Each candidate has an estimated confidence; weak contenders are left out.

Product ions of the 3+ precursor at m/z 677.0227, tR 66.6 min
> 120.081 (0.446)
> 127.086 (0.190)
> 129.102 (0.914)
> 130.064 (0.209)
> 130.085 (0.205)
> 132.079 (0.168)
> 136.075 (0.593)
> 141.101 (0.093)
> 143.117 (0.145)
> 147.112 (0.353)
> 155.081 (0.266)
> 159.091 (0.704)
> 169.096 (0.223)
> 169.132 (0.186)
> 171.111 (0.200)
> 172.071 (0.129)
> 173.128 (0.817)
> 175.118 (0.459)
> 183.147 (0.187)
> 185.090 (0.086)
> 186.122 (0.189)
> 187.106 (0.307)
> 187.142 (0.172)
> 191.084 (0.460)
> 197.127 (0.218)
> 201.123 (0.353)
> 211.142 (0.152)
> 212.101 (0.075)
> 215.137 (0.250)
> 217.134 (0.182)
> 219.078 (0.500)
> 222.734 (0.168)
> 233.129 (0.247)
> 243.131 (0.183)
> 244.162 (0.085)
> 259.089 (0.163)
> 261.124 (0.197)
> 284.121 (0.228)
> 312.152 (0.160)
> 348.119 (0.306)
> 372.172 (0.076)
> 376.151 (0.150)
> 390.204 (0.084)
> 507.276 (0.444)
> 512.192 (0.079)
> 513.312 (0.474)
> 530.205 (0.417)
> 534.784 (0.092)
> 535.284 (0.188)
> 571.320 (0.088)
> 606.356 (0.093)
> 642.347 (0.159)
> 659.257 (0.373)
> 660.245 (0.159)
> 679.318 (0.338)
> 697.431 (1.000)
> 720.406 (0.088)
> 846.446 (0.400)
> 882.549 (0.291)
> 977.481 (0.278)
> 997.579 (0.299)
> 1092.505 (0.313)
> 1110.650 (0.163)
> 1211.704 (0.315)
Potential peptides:
- M[Oxidation]AELEEVTLDGKPLQALR	0.99
Modified residues: oxidation on M1
Mass error: -4.9 ppm
Share of listed intensity explained: 26%
Backbone bonds with an ion: 9 of 17
Protein: Apoptotic chromatin condensation inducer in the nucleus (Acin1, Q9JIX8)
Residues: 59-76
Species: Mus musculus
Measured neutral mass: 2028.046 Da
Identified fragments:
  697.431 y6+
  219.078 b2+
  191.084 a2+
  175.118 y1+
  1211.704 y11+
  348.119 b3+
  997.579 y9+
  882.549 y8+
  155.081 b2-CH4SO+
  284.121 b3-CH4SO+
  1110.650 y10+
  606.356 y11++
  720.406 y13++
  372.172 internal ELE

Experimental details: The sample analysed here came from Mus musculus. Lysis in urea/thiourea/SDS buffer, DTT reduction, IAM alkylation, trypsin digestion; high-pH reversed-phase fractionation into five fractions; Ultimate 3000 nanoLC with Q Exactive HF data-dependent MS/MS. Sample details: material: male germ cells; fraction: fraction 2. The peptides come from proteins digested with trypsin. Precursors were fragmented using HCD; instrument: Q Exactive HF.